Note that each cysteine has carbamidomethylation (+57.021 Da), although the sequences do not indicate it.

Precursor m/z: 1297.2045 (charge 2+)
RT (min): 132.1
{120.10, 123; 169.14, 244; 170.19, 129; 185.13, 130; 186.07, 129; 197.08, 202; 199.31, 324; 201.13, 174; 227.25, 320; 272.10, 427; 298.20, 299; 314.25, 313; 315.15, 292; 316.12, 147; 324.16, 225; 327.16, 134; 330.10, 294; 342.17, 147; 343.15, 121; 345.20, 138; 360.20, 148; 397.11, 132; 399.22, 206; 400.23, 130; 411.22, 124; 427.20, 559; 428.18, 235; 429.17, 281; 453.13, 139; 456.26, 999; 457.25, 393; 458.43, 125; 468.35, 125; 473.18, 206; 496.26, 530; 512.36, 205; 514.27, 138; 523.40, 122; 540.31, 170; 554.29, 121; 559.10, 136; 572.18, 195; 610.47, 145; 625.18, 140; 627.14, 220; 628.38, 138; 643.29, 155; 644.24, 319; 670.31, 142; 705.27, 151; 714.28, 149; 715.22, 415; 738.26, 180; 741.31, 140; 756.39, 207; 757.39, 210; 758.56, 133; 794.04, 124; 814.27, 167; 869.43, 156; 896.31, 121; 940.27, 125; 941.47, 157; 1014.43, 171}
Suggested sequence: LIAELDTPAATLSEDLALNADPLVK [probable]
Molecular formula: C115H193N27O40
Calculated mass: 2592.3898 Da
Precursor mass error: +1.8 ppm
Backbone bonds with an ion: 6 of 24
Protein: Uncharacterized protein (SPN3US_0252, G5DEZ5)
Protein positions: 13-37
Order not shown by the fragments: D6-A17, L18-D21, P22-K25
Peak annotations:
y(4)	456.26
y(8)	869.43
b(2)	227.25
b(3)	298.20
b(4)	427.20
b(5)	540.31
y(3)-NH3	342.17
y(5)-NH3	554.29
a(2)	199.31
a(4)	399.22
a(5)	512.36
b(7) or y(7)	756.39
y(4) iso1	457.25

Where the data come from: The sample was taken from Salmonella phage SPN3US. The sample: material: cells; medium: M9CA medium with glucose. The digesting enzyme was trypsin. Data acquired on Orbitrap Fusion Lumos. Fragment masses are of low resolution, good to about 0.5 m/z.